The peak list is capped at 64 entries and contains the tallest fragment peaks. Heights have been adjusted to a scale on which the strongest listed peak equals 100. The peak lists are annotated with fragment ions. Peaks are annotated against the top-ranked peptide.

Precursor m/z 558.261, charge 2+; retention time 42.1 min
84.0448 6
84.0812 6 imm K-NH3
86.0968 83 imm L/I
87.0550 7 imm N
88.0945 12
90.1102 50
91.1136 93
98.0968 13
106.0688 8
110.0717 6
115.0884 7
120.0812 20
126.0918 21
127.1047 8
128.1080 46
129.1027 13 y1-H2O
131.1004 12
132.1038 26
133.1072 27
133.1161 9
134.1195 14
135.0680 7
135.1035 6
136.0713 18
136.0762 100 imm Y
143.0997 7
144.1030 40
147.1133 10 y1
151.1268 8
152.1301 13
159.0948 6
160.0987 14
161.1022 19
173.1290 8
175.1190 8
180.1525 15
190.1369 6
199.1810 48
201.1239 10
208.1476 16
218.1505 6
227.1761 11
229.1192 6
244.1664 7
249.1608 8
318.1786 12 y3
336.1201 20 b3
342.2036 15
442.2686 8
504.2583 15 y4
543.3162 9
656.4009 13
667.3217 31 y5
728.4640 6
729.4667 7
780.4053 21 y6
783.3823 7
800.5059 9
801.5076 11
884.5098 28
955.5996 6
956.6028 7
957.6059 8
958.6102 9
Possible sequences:
- DGYLYWNGK 0.99
Modified residues: none | Calculated mass: 1114.5084 Da | Backbone bonds with an ion: 5 of 8 | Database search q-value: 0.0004 | Measured neutral mass: 1114.507 Da | Order not shown by the fragments: D1-Y3, N7-G8

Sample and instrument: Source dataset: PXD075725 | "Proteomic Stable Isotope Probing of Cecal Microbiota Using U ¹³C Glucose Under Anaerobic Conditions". Sample conditions: organism: mouse cecal microbiota; treatment: 100% U-13C glucose labelling; medium: deoxygenated M9 medium with 0.3 g/L sodium thioglycolate; setting: anaerobic incubation. The peptides result from digestion with trypsin. Peptides were fragmented with HCD and the spectra were recorded on Orbitrap Fusion Lumos.